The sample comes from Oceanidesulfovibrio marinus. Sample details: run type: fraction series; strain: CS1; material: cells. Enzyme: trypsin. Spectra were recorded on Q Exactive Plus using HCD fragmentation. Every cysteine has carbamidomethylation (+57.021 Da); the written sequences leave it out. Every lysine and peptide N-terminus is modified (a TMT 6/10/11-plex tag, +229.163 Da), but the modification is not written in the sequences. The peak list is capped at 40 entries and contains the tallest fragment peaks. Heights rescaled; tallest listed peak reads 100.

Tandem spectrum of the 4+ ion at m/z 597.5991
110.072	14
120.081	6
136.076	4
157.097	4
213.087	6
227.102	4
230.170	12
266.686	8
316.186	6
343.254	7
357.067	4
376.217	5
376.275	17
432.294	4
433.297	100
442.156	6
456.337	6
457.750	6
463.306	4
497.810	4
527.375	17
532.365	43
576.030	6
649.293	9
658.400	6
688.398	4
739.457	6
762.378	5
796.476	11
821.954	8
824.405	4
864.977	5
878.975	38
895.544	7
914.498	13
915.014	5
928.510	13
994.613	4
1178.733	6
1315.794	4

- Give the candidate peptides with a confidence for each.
  ILAPDGVVIAHPDDNVVGK [near certain, 99%]

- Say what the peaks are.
  376.275,y1
433.297,y2
532.365,y3
266.686,y3²⁺
343.254,b1
456.337,b2
527.375,b3
739.457,b5
796.476,b6
895.544,b7
994.613,b8
1178.733,b10
1315.794,b11
658.400,b11²⁺
821.954,b14²⁺
878.975,b15²⁺
928.510,b16²⁺
157.097,internal-GV
213.087,internal-PD
442.156,internal-PDDN
110.072,imm(H)
230.170,cleaved tag

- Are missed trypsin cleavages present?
  No site was missed.

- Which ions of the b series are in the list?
  b1, b2, b3, b5, b6, b7, b8, b10, b11, b14, b15 and b16.

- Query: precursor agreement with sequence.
  With a calculated m/z of 597.5979, the error comes to +2.0 ppm.